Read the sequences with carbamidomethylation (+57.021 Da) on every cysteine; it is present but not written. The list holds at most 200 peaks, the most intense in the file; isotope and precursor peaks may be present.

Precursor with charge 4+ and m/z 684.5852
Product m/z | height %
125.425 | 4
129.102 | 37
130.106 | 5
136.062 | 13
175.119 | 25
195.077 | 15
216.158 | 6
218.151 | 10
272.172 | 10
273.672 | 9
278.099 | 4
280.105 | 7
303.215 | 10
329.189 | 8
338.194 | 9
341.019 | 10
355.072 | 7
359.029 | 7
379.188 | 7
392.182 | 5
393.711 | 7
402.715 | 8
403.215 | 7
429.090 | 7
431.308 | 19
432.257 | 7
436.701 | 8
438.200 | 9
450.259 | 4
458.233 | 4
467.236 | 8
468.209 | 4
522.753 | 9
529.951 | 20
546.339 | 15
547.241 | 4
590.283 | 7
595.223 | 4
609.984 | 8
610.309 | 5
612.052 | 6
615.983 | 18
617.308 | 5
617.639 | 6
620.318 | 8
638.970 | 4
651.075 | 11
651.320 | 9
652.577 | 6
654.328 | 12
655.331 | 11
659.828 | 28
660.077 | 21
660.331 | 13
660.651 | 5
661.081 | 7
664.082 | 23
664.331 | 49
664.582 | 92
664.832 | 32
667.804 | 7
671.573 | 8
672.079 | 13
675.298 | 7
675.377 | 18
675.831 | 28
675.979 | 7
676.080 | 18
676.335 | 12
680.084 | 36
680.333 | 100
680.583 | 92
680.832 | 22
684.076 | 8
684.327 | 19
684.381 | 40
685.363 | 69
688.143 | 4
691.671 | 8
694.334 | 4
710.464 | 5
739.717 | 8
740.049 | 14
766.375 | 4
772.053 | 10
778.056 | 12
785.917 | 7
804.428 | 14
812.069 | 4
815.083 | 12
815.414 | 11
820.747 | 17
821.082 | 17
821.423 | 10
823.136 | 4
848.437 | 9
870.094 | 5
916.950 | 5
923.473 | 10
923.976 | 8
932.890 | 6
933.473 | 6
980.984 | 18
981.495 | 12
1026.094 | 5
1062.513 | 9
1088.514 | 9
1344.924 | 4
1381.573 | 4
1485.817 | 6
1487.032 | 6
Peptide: QM[Oxidation]KDKQDEEQRLKEEEEDKKR (0.90)
Elemental formula: C110H187N35O44S | Precursor error: -2.7 ppm | Explained intensity: 41% | Cleavages seen: 15 of 20 | Source protein: Calreticulin (CALR, P27797) | Position in protein: 356-376 | Protein's organism: Homo sapiens
Peak assignments: [(175.119, "y1+"), (216.158, "y3++"), (273.672, "y4++"), (303.215, "y2+"), (329.189, "y5-H2O++"), (338.194, "y5++"), (379.188, "b6-H2O++"), (393.711, "y6-H2O++"), (402.715, "y6++"), (403.215, "y6++ isotope"), (431.308, "y3+"), (436.701, "b7-H2O++"), (458.233, "y7-H2O++"), (467.236, "y7++"), (522.753, "y8-H2O++"), (529.951, "y12+++"), (546.339, "y4+"), (615.983, "y14+++"), (652.577, "y20++++"), (654.328, "y15+++"), (675.377, "y5+"), (680.084, "p-H2O++++"), (680.333, "p-NH3++++"), (680.583, "p-NH3++++ isotope"), (680.832, "p-NH3++++ 2nd isotope"), (739.717, "y17+++"), (740.049, "y17+++ isotope"), (778.056, "y18+++"), (785.917, "y12-NH3++"), (804.428, "y6+"), (820.747, "y19+++"), (821.082, "y19+++ isotope"), (821.423, "y19+++ 2nd isotope"), (923.473, "y14++"), (923.976, "y14++ isotope"), (933.473, "y7+"), (980.984, "y15++"), (1062.513, "y8+")]

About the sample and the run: In terms of species, the sample is from Homo sapiens. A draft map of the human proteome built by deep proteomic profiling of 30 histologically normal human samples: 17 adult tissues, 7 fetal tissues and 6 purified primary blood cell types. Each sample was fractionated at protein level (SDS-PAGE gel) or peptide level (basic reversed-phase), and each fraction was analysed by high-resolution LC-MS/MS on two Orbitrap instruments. Conditions of this sample: clinical group: histologically normal; time: fetal; material: heart; extract: basic reversed-phase peptide fractionation; method: basic reversed-phase fractionation, LTQ Orbitrap Elite; fraction: 20. Proteins were proteolysed with trypsin. Precursors were fragmented using HCD.